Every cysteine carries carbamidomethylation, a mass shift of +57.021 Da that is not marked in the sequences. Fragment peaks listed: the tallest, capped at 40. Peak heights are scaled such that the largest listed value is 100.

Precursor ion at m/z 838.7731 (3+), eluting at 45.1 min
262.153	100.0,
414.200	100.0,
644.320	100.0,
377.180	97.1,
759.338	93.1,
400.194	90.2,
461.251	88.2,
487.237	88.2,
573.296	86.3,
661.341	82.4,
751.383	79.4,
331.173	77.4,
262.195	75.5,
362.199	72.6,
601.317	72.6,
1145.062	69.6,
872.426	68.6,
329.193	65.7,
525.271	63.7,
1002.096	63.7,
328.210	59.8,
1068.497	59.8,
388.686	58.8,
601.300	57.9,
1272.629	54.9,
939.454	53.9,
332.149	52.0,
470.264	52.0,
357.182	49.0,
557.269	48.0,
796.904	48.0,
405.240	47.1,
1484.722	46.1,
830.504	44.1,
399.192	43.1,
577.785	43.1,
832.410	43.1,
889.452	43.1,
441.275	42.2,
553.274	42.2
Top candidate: LLVDIQHGHKTGYYLDQRDSR
Conf.: good, 90%
Modifications: none; Error: +7.9 ppm; Bond coverage: 7 of 20; Neutral mass: 2513.297 Da; Residues whose order the peaks leave open: L1-D4, I5-H9, K10-Y14, Q17-R18, S20-R21
Interpreted peaks: y2 at 262.153; y5-NH3 at 644.320; y3 at 377.180; y6-NH3 at 759.338; int. DQR at 400.194; y5 at 661.341; y12++ at 751.383; y5++ at 331.173; y7-NH3 at 872.426; y6++ at 388.686; int. HGH at 332.149; int. DIQ at 357.182; y12-NH3 at 1484.722; y7 at 889.452; b4 at 441.275

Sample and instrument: For digestion, trypsin was used.